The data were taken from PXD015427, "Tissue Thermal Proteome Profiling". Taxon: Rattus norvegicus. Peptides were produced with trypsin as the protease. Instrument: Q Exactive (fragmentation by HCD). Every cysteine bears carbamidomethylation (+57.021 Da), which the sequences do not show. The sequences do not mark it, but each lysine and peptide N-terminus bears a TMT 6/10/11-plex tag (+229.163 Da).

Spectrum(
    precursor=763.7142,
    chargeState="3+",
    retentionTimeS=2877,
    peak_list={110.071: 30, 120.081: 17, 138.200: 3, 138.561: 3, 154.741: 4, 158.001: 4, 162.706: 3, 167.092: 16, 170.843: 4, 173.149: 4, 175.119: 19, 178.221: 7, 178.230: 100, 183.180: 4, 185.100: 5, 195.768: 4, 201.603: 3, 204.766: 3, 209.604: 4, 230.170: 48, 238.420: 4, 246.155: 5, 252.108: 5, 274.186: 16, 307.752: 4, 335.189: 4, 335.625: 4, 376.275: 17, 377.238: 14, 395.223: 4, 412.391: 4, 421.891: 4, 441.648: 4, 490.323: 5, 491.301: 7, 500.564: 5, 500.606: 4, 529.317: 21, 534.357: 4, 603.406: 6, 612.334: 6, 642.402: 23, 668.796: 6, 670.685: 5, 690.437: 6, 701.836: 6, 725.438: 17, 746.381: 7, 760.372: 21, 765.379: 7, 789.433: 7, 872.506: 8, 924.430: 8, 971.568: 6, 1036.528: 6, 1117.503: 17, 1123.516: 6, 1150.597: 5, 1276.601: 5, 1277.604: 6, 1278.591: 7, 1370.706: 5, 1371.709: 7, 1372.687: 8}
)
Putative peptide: EAVLM(ox)FVHNQDWEAAQR
Reliability: 0.90
Modified residues: oxidation on M5
Elemental formula: C98[13C]4H154N27[15N]O30S
Mass error: -0.1 ppm
Explained intensity: 37%
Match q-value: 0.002
Order not fixed by the main ion series: E1-V3, F6-H8, N9-D11, W12-Q16
Interpreted peaks:
175.119	y1+
760.372	y6+
1117.503	y9+
529.317	b3+
642.402	b4+
789.433	b5+
765.379	b11++
725.438	b5-CH4SO+
872.506	b6-CH4SO+
110.071	imm(H)
120.081	imm(F)
230.170	cleaved tag